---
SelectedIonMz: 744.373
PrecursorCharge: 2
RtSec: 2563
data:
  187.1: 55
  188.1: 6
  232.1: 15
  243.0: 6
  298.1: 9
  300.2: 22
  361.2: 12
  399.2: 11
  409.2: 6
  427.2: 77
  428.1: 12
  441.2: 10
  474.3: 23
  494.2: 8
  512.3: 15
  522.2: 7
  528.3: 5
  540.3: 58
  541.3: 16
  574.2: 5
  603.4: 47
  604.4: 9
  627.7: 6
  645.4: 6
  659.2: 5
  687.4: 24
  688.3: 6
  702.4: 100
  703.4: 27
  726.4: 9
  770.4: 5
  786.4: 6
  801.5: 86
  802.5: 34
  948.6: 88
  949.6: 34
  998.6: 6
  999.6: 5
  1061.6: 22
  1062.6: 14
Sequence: [Gln->pyro-Glu]-QEGELFVVELEGR [0.99]
Modifications: cyclisation to pyroglutamate on the N-terminus | Molecular formula: C66H102N16O23 | Bonds covered: 9 of 12 | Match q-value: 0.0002
Annotation: 702.4 y6 | 948.6 y8 | 801.5 y7 | 427.2 b4 | 540.3 b5 | 603.4 y5 | 802.5 y7 iso1 | 949.6 y8 iso1 | 703.4 y6 iso1 | 687.4 b6 | 474.3 y4 | 1061.6 y9 | 541.3 b5 iso1 | 232.1 y2 | 512.3 a5 | 1062.6 y9 iso1 | 428.1 b4 iso1 | 361.2 y3 | 399.2 a4 | 298.1 b3 | 604.4 y5 iso1 | 522.2 b5-H2O | 786.4 b7 | 688.3 b6 iso1 | 409.2 b4-H2O | 659.2 a6

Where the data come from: Recorded for this sample: organism: enrichment culture (Acetobacterium wieringae and Comamonas sp.); material: cells; medium: H2/bicarbonate minimal medium; treatment: isoprene; time: 10 days. Proteolysis was carried out with trypsin. Instrument: Orbitrap Fusion Lumos, HCD. MS2 resolution: low (0.5 m/z tolerance).